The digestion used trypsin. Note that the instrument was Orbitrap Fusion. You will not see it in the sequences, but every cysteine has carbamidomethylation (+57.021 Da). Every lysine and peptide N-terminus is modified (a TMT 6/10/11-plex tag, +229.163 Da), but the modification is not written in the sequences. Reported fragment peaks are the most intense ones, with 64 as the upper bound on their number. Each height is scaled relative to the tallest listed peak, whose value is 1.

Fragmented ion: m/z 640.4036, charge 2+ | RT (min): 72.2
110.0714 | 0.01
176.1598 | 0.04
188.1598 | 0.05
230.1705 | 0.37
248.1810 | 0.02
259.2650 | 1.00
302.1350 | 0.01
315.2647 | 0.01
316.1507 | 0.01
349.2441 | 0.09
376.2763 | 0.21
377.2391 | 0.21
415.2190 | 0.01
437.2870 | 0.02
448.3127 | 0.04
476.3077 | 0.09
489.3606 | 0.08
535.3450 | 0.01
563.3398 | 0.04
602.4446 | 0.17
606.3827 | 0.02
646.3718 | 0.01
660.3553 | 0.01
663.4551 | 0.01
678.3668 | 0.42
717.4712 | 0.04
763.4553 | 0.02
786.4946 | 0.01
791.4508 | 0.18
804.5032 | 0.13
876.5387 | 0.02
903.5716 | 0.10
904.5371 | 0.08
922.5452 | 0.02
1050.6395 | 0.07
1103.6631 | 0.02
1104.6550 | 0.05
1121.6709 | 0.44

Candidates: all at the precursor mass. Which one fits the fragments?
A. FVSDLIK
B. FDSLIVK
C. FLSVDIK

A. b and y ions matched to peaks: 12 for A, 4 for B and 6 for C.

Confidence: firm
Fragment annotation:
m/z 678.3668: b4
m/z 230.1705: tag ion
m/z 376.2763: y1
m/z 377.2391: b1
m/z 791.4508: b5
m/z 602.4446: y3
m/z 804.5032: y5
m/z 903.5716: y6
m/z 349.2441: a1
m/z 476.3077: b2
m/z 489.3606: y2
m/z 904.5371: b6
m/z 448.3127: a2
m/z 717.4712: y4
m/z 563.3398: b3
m/z 763.4553: a5
m/z 876.5387: a6
m/z 660.3553: b4-18
m/z 302.1350: int(VSD)
m/z 316.1507: int(SDL)
m/z 415.2190: int(VSDL)
m/z 786.4946: y5-18
m/z 535.3450: a3